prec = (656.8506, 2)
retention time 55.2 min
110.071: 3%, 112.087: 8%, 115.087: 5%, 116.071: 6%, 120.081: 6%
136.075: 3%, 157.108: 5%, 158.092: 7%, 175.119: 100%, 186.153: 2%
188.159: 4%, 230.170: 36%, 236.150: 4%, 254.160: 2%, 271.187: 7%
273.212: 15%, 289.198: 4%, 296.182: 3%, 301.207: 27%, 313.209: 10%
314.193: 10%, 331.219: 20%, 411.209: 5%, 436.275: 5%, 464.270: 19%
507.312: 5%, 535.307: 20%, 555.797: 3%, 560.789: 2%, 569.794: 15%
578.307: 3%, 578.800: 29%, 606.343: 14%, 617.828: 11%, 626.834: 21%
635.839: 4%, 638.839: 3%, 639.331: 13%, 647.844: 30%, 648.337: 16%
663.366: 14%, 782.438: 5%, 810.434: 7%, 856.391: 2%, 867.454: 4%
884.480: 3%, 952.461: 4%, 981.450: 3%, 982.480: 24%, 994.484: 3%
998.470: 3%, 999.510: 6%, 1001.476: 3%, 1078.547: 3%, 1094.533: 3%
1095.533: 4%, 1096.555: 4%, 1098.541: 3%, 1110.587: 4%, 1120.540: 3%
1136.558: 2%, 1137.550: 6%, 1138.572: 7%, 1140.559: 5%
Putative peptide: [+229.1629]-AYAAGFGDRR
P(correct): 99%
Lower-ranked matches: none
Mods: a TMT 6/10/11-plex tag on the N-terminus; Elemental formula: C55[13C]4H90N17[15N]O16; Calculated mass: 1311.6887 Da; Error: -1.5 ppm; Bond coverage: 9 of 9; Organism: Mus musculus; Measured neutral mass: 1311.687 Da
Fragment assignments: 112.087 = imm(R-NH3); 120.081 = imm(F); 136.075 = imm(Y); 157.108 = y1-H2O; 158.092 = y1-NH3; 175.119 = y1; 230.170 = cleaved tag; 273.212 = a1; 301.207 = b1; 313.209 = y2-H2O; 314.193 = y2-NH3; 331.219 = y2; 436.275 = a2; 464.270 = b2; 507.312 = a3; 535.307 = b3; 560.789 = b9-H2O 2+; 569.794 = b9 2+; 606.343 = b4; 647.844 = precursor-H2O 2+; 648.337 = precursor-NH3 2+; 663.366 = b5; 782.438 = a6; 810.434 = b6; 867.454 = b7; 982.480 = b8; 994.484 = y9-H2O; 1110.587 = a9; 1138.572 = b9

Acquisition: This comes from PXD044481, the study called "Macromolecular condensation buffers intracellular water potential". Species: Mus musculus. Sample conditions: material: primary lung fibroblasts; tmt channels: control, hypoosmotic, hyperosmotic, low temperature, high temperature (duplicates) mixed in one run. Digest: trypsin. Fragment spectra were generated by HCD and measured on Q Exactive.